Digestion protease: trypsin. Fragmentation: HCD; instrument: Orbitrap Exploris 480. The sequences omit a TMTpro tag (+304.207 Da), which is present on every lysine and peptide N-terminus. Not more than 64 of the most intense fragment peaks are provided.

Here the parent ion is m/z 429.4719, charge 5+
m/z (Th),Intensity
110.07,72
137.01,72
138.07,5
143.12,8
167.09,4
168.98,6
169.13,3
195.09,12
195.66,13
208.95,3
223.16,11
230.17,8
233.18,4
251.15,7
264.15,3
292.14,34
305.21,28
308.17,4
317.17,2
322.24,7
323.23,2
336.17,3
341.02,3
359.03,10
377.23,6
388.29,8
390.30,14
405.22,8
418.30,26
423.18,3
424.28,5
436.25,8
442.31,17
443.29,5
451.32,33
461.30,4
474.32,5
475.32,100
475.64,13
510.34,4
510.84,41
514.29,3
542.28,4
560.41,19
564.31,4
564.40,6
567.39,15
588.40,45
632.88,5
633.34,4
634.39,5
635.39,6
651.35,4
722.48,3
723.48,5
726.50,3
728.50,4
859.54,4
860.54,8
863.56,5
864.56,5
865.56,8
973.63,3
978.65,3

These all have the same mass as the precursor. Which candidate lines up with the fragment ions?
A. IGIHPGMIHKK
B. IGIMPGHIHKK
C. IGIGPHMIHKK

B
Matches (b and y ions) = 7 for A, 10 for B and 7 for C.

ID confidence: confident
Assignments:
- y1, 451.32
- y2²⁺, 442.31
- y3²⁺, 510.84
- y4²⁺, 567.39
- y5³⁺, 424.28
- y6³⁺, 443.29
- y7³⁺, 475.64
- b1, 418.30
- b2, 475.32
- b3, 588.40
- a1, 390.30
- a3, 560.41
- GH-CO internal, 167.09
- GH internal, 195.09
- HI-CO internal, 223.16
- HI internal, 251.15
- PGH internal, 292.14
- GHI internal, 308.17
- PGHI internal, 405.22
- MPGH internal, 423.18
- PGHIH internal, 542.28
- H immonium, 110.07
- cleaved tag, 305.21